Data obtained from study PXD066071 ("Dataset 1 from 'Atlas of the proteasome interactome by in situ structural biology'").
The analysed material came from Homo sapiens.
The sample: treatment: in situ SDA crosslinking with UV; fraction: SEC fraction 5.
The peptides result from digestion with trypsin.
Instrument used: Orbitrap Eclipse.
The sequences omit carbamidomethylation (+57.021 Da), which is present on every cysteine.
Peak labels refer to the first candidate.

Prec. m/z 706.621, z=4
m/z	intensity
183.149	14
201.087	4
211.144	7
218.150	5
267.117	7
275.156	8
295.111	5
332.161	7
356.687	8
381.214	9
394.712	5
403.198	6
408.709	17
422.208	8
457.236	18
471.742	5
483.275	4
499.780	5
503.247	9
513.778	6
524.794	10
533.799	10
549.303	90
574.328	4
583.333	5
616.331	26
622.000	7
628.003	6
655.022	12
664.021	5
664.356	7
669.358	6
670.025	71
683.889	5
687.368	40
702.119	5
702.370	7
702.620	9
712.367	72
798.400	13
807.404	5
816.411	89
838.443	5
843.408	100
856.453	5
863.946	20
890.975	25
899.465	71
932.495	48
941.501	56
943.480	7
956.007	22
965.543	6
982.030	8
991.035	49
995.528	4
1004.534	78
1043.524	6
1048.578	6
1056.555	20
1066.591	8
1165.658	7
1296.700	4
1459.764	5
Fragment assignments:
mz,ion
183.149,int. PI-CO
201.087,int. AE
211.144,int. PI
218.150,y(2)
267.117,int. MY-CO
275.156,y(5) 2+
295.111,int. MY
332.161,int. YPA
356.687,y(6) 2+
381.214,y(3)
403.198,int. PAYA
408.709,b(8) 2+
422.208,y(7) 2+
457.236,b(9) 2+
471.742,y(8) 2+
503.247,b(5)
513.778,b(10) 2+
549.303,y(5)
616.331,b(6)
628.003,b(18) 3+
669.358,b(7)-H2O
670.025,y(18) 3+
683.889,b(13) 2+
687.368,b(7)
702.119,parent-H2O 4+
702.370,parent-NH3 4+
702.620,parent-NH3 4+ M+1
712.367,y(6)
798.400,b(8)-H2O
807.404,y(14) 2+
816.411,b(8)
843.408,y(7)
863.946,y(15) 2+
890.975,b(17) 2+
899.465,y(16) 2+
932.495,b(18)-H2O 2+
941.501,b(18) 2+
956.007,y(17) 2+
982.030,b(19)-H2O 2+
991.035,b(19) 2+
995.528,y(18)-H2O 2+
1004.534,y(18) 2+
1043.524,y(9)
1056.555,b(20) 2+
Proposed peptides:
1. SGKTELAEPIAIRPTSETVMYPAYAK [99%]
PTMs: none | Molecular formula: C126H203N31O40S | Calculated monoisotopic mass: 2822.4524 Da | Backbone bonds with an ion: 16 of 25 | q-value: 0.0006 | Source protein: Bifunctional glutamate/proline--tRNA ligase (EPRS1, P07814) | Observed mass: 2822.455 Da